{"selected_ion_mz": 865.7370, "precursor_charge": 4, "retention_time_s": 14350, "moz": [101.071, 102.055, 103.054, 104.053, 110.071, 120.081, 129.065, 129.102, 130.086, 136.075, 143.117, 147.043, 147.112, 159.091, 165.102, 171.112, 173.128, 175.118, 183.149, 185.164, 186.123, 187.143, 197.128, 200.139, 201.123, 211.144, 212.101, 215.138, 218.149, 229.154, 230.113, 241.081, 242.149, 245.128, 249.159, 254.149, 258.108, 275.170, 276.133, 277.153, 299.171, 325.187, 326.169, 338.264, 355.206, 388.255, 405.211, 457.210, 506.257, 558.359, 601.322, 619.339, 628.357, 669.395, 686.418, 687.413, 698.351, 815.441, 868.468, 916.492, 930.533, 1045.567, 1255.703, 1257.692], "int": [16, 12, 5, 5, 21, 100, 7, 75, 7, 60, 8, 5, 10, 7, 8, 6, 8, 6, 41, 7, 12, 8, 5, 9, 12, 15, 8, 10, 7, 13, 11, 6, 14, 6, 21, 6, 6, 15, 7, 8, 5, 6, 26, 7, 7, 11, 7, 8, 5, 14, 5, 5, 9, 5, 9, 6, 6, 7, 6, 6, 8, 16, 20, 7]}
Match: YLQTLTTIAAEKNSTIVFPLPIDMLQGIIGAK
Confidence: very likely
Chemical formula: C159H263N37O46S
Source protein: Stomatin (STOM, P27105)
Position in protein: 252-283
Organism: Homo sapiens
Neutral mass: 3458.919 Da
Fragment assignments:
m/z 101.071: immonium Q
m/z 102.055: immonium E
m/z 104.053: immonium M
m/z 120.081: immonium F
m/z 129.065: int GA
m/z 129.102: y1-H2O
m/z 130.086: y1-NH3
m/z 136.075: immonium Y
m/z 143.117: int GI-CO
m/z 147.112: y1
m/z 171.112: int GI
m/z 183.149: int PL-CO
m/z 187.143: int TL-CO
m/z 197.128: int TL-H2O
m/z 200.139: y2-H2O
m/z 201.123: y2-NH3
m/z 211.144: int PL
m/z 212.101: int QT-H2O
m/z 215.138: int TL
m/z 218.149: y2
m/z 230.113: int QT
m/z 242.149: int LQ
m/z 245.128: int FP
m/z 249.159: a2
m/z 275.170: y3
m/z 277.153: b2
m/z 299.171: int LQG
m/z 326.169: int PID
m/z 388.255: y4
m/z 405.211: b3
m/z 457.210: int PIDM
m/z 506.257: b4
m/z 558.359: y6
m/z 619.339: b5
m/z 628.357: y12 2+
m/z 669.395: y7-NH3
m/z 686.418: y7
m/z 698.351: int PIDMLQ
m/z 930.533: y9
m/z 1045.567: y10
m/z 1255.703: y12

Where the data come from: Sample origin: Homo sapiens. The peptides result from digestion with trypsin. Frag. method: HCD.